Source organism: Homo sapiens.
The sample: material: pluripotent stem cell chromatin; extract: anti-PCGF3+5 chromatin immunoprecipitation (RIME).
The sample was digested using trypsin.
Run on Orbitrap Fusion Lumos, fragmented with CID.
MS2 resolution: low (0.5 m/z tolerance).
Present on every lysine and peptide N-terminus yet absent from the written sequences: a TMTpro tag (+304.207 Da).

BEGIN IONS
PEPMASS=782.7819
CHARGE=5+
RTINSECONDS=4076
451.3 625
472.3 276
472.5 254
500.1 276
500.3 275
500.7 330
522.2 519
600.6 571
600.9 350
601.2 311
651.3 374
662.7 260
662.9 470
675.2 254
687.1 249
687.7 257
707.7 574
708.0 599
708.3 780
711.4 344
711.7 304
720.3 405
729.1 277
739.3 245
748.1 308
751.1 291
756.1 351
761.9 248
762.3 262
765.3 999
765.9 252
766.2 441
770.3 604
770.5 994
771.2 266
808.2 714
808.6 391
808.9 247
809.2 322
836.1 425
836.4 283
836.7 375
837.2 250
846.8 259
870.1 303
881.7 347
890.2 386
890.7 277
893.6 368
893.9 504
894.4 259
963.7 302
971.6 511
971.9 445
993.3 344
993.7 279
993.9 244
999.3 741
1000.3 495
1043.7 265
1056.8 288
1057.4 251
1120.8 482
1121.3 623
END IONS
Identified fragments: 999.3 y16²⁺ or y8 | 708.0 b7²⁺ | 720.3 b4 | 808.6 y13²⁺ | 890.2 y14²⁺ | 836.7 b9²⁺ | 963.7 y15²⁺ | 500.3 y8²⁺ | 675.2 y5
Leading candidate: ADNN[Deamidated]FN[Deamidated]KEQQNAFYEILNM[Oxidation]PNLNEEQR
Match confidence: 10%
Alternative assignments: ADN[Deamidated]NFN[Deamidated]KEQQNAFYEILNM[Oxidation]PNLNEEQR 10%; ADNN[Deamidated]FNKEQQNAFYEILN[Deamidated]M[Oxidation]PNLNEEQR 5%; ADNN[Deamidated]FNKEQQNAFYEILNM[Oxidation]PN[Deamidated]LNEEQR 5%
The site of the modification is ambiguous.
Observed mass: 3908.873 Da